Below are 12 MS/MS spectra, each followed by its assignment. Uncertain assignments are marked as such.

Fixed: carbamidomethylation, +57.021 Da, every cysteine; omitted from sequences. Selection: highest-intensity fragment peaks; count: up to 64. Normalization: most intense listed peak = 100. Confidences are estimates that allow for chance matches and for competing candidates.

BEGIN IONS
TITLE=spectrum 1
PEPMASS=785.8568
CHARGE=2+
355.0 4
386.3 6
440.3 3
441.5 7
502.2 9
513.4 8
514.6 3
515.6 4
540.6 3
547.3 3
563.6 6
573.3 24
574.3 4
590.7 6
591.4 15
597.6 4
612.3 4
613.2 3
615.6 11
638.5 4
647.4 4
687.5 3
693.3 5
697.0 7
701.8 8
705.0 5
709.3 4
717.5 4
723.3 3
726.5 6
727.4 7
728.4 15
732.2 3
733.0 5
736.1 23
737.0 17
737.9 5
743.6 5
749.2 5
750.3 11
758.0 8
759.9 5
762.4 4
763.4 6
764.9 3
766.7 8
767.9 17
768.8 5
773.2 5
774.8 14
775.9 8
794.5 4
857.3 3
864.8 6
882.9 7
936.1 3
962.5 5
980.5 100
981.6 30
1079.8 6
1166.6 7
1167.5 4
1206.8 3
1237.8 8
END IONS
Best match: WFASVPTS[Phospho]TQPNR (prob. 65%) / WFASVPT[Phospho]STQPNR (prob. 20%) / WFASVPTST[Phospho]QPNR (prob. 15%)
Protein match: Non-specific phospholipase C1 (NPC1, Q8L7Y9); Observed mass: 1569.699 Da
Ion assignments (best match): y3 at 386.3, b5-H2O at 573.3, b5-H2O isotope at 574.3, b5 at 591.4, y5 at 615.6, y8-H2O at 962.5, y8 at 980.5, y10 at 1166.6, y11 at 1237.8

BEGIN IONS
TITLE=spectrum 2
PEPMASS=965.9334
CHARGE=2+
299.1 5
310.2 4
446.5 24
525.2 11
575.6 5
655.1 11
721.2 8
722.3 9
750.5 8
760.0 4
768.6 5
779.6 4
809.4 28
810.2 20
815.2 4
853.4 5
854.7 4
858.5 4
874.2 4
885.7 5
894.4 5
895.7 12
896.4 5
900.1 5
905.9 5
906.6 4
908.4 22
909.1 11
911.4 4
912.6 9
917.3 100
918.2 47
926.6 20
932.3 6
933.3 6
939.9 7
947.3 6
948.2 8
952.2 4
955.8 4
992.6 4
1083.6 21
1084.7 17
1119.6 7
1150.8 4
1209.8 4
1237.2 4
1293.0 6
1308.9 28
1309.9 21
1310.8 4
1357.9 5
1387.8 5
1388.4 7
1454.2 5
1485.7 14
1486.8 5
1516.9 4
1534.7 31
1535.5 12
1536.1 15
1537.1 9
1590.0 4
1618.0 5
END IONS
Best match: SKT[Phospho]PEPQPTYFEPSSR (prob. 90%) / S[Phospho]KTPEPQPTYFEPSSR (prob. 5%)
Observed mass: 1929.852 Da; Order taken from the database: S1-K2, P4-E5, P6-Q7, P8-T9, P13-R16
Ion assignments (best match): b3-H3PO4 at 299.1, y4 at 446.5, b5-H3PO4 at 525.2, y5 at 575.6, y11 2+ at 655.1, y6 at 722.3, b7-H3PO4 at 750.5, y14-H3PO4 2+ at 809.4, y14 2+ at 858.5, y7 at 885.7, p-H3PO4 2+ at 917.3, y9 at 1083.6, y9 isotope at 1084.7, b10 at 1209.8, y11 at 1308.9, y11 isotope at 1309.9, b12-H3PO4 at 1387.8, b12 at 1485.7, b12 isotope at 1486.8, y13-H2O at 1516.9, y13 at 1534.7, y14-H3PO4 at 1618.0

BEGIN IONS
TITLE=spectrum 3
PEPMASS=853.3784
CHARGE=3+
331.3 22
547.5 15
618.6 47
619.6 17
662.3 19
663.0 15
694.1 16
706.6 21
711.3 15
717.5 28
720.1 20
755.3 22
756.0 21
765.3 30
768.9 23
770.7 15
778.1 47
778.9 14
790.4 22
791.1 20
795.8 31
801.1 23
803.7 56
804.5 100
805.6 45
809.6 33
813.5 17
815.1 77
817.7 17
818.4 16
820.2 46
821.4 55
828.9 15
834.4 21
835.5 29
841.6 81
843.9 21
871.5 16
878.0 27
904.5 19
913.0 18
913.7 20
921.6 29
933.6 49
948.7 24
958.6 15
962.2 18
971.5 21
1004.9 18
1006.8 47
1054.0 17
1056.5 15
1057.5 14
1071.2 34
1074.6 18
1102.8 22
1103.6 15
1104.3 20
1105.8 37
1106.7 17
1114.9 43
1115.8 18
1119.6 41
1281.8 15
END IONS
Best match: none found
Observed mass: 2557.113 Da

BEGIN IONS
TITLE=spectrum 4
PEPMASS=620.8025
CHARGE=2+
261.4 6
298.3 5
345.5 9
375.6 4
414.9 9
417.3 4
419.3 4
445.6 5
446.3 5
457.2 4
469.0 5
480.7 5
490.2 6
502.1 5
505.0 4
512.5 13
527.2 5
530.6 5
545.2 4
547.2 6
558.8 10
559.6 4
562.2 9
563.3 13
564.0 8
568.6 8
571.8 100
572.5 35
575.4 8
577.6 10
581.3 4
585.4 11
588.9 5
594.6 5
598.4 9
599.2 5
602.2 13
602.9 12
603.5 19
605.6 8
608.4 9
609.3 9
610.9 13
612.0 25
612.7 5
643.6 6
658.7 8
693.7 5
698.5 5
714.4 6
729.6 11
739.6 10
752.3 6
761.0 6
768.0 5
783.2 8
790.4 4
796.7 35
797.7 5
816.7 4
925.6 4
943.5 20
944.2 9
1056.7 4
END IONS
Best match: SPIFGNLS[Phospho]PTK (prob. 90%) / SPIFGNLSPT[Phospho]K (prob. 5%)
Protein match: Protein MEI2-like 3 (ML3, Q9SVV9); Observed mass: 1239.590 Da; Order taken from the database: N6-L7, P9-K11
Ion assignments (best match): y3 at 345.5, b4 at 445.6, y4 at 512.5, p-H3PO4 2+ at 571.8, y10 2+ at 577.6, b6-H2O at 598.4, y5-NH3 at 608.4, p-H2O 2+ at 612.0, b7 at 729.6, y6 at 739.6, y7 at 796.7, y7 isotope at 797.7, y8-H2O at 925.6, y8 at 943.5, y9 at 1056.7

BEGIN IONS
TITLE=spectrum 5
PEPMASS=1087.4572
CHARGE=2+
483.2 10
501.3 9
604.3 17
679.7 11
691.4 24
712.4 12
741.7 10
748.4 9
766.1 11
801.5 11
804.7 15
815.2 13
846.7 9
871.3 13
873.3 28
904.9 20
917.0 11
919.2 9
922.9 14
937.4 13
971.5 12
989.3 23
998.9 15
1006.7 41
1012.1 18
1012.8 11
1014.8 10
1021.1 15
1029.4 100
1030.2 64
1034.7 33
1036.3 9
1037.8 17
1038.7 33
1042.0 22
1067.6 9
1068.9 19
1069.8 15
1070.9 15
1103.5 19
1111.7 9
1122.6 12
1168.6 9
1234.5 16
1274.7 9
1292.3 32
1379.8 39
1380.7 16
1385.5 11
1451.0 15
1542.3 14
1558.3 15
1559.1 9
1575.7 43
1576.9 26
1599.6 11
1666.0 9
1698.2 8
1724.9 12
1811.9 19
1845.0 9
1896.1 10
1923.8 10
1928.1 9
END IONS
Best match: SENTS[Phospho]PVSGNDSDLSQLSEK (prob. 65%) / S[Phospho]ENTSPVSGNDSDLSQLSEK (prob. 25%) / SENT[Phospho]SPVSGNDSDLSQLSEK (prob. 5%)
Protein match: Calmodulin-binding transcription activator 3 (CAMTA3, Q8GSA7); Observed mass: 2172.900 Da
Ion assignments (best match): b5-H3PO4 at 501.3, y5 at 604.3, y6 at 691.4, y9 at 1006.7, b10-NH3 at 1036.3, p-H3PO4 2+ at 1038.7, y10-H2O at 1103.5, b11 at 1168.6, y12 at 1292.3, y13 at 1379.8, y13 isotope at 1380.7, b14-H3PO4 at 1385.5, y15 at 1575.7, y15 isotope at 1576.9, b17 at 1811.9

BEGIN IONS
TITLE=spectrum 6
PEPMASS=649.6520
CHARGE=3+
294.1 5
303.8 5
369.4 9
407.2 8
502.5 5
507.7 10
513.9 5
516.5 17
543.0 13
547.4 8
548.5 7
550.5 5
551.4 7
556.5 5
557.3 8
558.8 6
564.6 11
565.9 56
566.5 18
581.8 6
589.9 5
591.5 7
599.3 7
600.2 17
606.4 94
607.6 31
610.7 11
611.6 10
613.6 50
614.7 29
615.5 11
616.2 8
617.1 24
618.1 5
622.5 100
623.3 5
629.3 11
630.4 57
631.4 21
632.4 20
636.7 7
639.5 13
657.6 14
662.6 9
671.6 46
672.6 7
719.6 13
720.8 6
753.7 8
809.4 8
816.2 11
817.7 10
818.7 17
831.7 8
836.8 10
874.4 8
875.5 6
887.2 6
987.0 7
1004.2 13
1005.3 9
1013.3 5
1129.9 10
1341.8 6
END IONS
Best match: none found
Observed mass: 1945.934 Da

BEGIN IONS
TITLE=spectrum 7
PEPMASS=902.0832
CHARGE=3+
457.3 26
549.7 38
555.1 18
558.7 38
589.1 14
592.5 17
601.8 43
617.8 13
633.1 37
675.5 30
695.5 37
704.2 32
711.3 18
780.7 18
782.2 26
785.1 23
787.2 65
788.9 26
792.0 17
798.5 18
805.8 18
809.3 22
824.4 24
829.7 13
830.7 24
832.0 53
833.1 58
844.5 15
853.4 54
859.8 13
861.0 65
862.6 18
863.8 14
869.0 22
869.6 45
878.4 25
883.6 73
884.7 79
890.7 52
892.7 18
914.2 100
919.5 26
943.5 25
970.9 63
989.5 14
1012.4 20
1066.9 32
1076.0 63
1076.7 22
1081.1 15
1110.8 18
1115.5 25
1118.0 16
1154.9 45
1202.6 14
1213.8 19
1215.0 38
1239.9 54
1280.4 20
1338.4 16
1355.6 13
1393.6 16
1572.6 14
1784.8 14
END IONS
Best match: unidentified
Observed mass: 2703.228 Da

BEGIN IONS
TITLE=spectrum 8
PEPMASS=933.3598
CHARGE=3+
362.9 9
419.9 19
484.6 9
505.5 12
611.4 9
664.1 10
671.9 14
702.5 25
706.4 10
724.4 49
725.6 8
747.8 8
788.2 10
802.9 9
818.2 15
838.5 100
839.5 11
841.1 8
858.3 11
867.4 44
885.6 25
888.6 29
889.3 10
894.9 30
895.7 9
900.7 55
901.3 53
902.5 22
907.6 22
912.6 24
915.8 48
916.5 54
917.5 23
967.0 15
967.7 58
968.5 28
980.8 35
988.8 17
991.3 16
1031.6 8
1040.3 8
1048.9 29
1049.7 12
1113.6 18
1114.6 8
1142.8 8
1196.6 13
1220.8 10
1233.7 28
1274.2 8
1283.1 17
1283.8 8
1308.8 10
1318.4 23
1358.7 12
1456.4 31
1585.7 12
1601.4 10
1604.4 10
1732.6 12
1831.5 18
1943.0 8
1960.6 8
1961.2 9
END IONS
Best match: no confident match
Observed mass: 2797.058 Da

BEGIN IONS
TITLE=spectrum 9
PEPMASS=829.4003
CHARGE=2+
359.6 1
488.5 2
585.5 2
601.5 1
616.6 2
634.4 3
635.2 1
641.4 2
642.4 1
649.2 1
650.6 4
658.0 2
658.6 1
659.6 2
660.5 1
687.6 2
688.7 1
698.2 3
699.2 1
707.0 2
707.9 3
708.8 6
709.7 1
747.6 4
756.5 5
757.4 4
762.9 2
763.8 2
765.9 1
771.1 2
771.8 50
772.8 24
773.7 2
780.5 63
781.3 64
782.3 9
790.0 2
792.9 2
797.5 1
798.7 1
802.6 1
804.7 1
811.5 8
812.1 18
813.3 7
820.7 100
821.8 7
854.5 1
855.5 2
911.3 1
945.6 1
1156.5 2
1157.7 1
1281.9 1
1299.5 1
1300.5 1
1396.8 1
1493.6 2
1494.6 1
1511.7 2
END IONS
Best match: EIMQSSKS[Phospho]AQELVK (prob. 90%) / EIMQSS[Phospho]KSAQELVK (prob. 5%) / EIMQS[Phospho]SKSAQELVK (prob. 5%)
Protein match: Phosphoenolpyruvate carboxylase 3 (PPC3, Q84VW9); Observed mass: 1656.786 Da; Order taken from the database: E1-I2, M3-S8, A9-Q10, E11-L12, V13-K14
Ion assignments (best match): y4 at 488.5, y6 at 687.6, y6 isotope at 688.7, b12 2+ at 707.0, y12 2+ at 708.8, y7-H3PO4 at 756.5, p-H3PO4 2+ at 780.5, p-H2O 2+ at 820.7

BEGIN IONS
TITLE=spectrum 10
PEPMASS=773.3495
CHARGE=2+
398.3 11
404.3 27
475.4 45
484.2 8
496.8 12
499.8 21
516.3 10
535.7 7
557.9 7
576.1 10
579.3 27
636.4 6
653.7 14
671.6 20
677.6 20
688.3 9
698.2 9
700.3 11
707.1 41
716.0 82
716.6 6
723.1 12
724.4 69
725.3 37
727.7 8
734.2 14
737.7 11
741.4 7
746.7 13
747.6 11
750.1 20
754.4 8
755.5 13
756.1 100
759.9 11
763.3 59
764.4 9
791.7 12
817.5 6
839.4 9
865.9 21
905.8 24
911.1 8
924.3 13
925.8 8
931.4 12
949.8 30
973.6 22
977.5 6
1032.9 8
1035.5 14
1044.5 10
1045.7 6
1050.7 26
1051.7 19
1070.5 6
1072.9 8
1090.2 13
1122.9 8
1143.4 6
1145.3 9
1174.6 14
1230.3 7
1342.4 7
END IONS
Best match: S[Phospho]VSAATGTNTTATQR (prob. 50%) / SVS[Phospho]AATGTNTTATQR (prob. 45%)
Protein match: SUN domain-containing protein 1 (SUN1, Q9FF75); Observed mass: 1544.684 Da
Ion assignments (best match): b5-H3PO4 at 398.3, y3 at 404.3, y4 at 475.4, b6-H2O at 579.3, b7-H2O at 636.4, y6 at 677.6, p-H3PO4 2+ at 724.4, b8 at 755.5, y7 at 791.7, y9 at 949.8, b11-H3PO4 at 973.6, b12-H3PO4 at 1044.5, y10 at 1050.7, y10 isotope at 1051.7

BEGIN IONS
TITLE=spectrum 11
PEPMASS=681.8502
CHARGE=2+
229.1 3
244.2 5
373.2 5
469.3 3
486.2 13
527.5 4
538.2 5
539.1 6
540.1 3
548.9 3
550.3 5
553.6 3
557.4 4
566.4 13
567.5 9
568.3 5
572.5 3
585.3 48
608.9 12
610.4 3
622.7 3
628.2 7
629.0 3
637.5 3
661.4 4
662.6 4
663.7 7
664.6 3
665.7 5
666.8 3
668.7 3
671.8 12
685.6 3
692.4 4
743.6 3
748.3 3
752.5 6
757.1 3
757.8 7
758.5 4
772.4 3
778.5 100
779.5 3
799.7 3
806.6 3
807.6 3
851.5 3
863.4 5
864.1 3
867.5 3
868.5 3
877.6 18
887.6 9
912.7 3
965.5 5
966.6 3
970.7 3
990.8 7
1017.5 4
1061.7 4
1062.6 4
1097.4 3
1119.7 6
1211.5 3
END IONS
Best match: no confident match
Observed mass: 1361.686 Da

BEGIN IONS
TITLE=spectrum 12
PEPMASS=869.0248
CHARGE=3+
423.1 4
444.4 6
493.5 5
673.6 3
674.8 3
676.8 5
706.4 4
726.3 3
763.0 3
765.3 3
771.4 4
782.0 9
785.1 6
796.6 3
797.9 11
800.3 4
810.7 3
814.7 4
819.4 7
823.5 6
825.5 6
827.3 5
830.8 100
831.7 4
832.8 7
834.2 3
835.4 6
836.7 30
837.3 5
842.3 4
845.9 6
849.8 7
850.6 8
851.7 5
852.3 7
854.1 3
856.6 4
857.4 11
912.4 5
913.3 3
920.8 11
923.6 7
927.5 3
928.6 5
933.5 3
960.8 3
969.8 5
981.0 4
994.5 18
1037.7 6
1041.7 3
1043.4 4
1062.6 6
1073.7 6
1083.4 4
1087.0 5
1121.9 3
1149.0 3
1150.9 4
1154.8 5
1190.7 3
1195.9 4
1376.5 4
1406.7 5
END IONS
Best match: QSM[Oxidation]ASFNYPFYAVS[Phospho]APAS[Phospho]PTHR (prob. 75%) / QSM[Oxidation]ASFNYPFYAVSAPAS[Phospho]PT[Phospho]HR (prob. 10%) / QSM[Oxidation]ASFNYPFYAVS[Phospho]APASPT[Phospho]HR (prob. 5%)
Protein match: Protein BRASSINAZOLE-RESISTANT 1 (BZR1, Q8S307); Observed mass: 2604.053 Da
Ion assignments (best match): y7-H2O at 827.3, y14 2+ at 830.8, y15 2+ at 912.4, y16-H3PO4 2+ or b16-H2O 2+ at 920.8, b8-H2O at 927.5, y18-H3PO4 2+ at 1037.7, y9 at 1083.4

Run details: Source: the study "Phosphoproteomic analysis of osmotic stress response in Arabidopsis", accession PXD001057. Sampled organism(s): Arabidopsis thaliana. For these measurements the instrument was LTQ Orbitrap. The fragment scans are low resolution (about ±0.5 m/z).